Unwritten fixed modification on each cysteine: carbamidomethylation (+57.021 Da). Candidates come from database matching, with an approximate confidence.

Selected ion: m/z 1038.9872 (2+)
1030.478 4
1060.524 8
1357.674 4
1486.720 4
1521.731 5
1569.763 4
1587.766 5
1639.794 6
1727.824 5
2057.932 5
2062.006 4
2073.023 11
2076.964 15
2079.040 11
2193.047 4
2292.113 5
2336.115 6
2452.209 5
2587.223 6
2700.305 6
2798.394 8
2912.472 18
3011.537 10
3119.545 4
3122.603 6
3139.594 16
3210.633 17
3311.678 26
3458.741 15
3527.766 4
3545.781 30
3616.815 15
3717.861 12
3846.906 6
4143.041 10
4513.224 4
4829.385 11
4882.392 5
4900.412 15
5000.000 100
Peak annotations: precursor-NH3(2+) = 1030.48; y12 = 1486.72; y13-H2O = 1569.76; y13 = 1587.77; precursor = 2076.96
Candidate peptides: {"M(ox)NIDTDTQYAYWEGILK": "60%"}

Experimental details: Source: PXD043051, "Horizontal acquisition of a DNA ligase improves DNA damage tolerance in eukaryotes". The sample derives from Adineta vaga. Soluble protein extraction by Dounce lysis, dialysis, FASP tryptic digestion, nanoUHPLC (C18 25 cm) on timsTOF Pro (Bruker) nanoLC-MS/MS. The sample: material: whole animal soluble protein extract. The proteins underwent trypsin digestion. The instrument was timsTOF Pro.